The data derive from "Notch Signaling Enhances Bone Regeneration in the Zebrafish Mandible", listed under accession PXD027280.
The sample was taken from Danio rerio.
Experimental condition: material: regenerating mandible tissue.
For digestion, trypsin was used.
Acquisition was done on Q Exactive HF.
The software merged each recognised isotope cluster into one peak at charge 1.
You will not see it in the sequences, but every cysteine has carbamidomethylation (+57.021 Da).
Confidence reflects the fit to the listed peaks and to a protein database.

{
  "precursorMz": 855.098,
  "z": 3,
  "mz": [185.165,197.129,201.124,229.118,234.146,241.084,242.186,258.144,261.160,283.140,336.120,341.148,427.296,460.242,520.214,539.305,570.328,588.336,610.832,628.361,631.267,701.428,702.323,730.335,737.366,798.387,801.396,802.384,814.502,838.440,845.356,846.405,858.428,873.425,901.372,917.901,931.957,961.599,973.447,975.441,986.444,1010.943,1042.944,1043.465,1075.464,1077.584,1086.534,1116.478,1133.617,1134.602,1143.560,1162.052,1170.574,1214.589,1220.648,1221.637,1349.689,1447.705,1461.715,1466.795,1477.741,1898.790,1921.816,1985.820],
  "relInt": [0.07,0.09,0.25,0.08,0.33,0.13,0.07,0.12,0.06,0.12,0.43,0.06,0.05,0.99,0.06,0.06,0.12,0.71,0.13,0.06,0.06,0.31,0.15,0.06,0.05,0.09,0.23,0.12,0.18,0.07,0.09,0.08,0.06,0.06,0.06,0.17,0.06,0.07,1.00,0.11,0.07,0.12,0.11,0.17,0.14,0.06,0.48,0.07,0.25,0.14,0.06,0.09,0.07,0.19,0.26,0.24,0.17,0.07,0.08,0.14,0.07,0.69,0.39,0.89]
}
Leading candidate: KISDEEVGDIQESGDFLIKPESK
Conf.: 0.99
PTMs: none; Molecular formula: C111H179N27O42; Intensity explained: 51%; Bonds covered: 14 of 22; Measured neutral mass: 2562.272 Da
Explained peaks:
internal IS 201.124
internal EV 229.118
y2 234.146
b2 242.186
internal FL 261.160
y4 460.242
y5-H2O 570.328
y5 588.336
y11(2+) 610.832
y6 701.428
b6 702.323
b7 801.396
y7 814.502
b8 858.428
y16-NH3(2+) 873.425
b9 973.447
b10 1086.534
y10 1133.617
b11 1214.589
y11 1220.648
y12 1349.689
y13 1477.741